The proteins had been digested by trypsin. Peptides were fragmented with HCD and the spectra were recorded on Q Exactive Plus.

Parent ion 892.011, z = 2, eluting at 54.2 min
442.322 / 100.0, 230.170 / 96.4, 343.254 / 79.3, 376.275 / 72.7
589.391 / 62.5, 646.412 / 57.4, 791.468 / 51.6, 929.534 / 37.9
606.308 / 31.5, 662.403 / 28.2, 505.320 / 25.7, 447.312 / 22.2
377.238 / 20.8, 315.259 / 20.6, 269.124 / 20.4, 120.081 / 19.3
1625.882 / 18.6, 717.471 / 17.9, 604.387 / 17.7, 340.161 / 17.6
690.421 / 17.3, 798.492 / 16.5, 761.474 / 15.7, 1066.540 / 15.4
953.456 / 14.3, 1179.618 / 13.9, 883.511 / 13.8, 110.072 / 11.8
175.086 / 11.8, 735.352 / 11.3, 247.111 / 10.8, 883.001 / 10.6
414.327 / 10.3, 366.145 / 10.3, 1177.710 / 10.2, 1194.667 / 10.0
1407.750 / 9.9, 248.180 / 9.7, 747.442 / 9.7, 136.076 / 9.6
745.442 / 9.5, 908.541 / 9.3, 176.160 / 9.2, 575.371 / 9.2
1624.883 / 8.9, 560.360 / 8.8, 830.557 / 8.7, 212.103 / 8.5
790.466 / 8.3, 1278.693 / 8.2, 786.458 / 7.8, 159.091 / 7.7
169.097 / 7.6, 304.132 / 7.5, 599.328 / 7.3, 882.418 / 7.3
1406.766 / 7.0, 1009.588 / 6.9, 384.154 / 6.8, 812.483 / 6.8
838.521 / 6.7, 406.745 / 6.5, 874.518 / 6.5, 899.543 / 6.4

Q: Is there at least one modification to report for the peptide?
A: Yes, modified as follows: a TMT 6/10/11-plex tag on the N-terminus and a TMT 6/10/11-plex tag on K12.

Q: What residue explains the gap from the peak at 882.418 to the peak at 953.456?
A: Observed difference: 71.038. Matching residue: alanine (A). Residue mass: 71.037.

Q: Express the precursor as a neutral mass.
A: 1782.007 Da, calculated as (m/z − 1.00728) × 2.

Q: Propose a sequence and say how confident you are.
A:
1. (tmt)-FGGDEFAILVEK(tmt): 99%

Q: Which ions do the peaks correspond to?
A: F immonium 120.081, intact tag 230.170, y(1) 376.275, b(1) 377.238, y(2) 505.320, y(3) 604.387, b(4) 606.308, y(4) 717.471, b(5) 735.352, y(5) 830.557, b(6) 882.418, p-H2O²⁺ 883.001, b(7) 953.456, b(8) 1066.540, y(8) 1177.710, b(9) 1179.618, b(10) 1278.693, y(11) 1406.766

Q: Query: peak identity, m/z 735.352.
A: m/z 735.352 is assigned as b(5), that is, the first 5 residues (FGGDE), charge 1+.

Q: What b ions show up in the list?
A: b1, b4, b5, b6, b7, b8, b9 and b10.

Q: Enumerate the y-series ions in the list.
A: y1, y2, y3, y4, y5, y8 and y11.

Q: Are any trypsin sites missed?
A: The peptide contains none.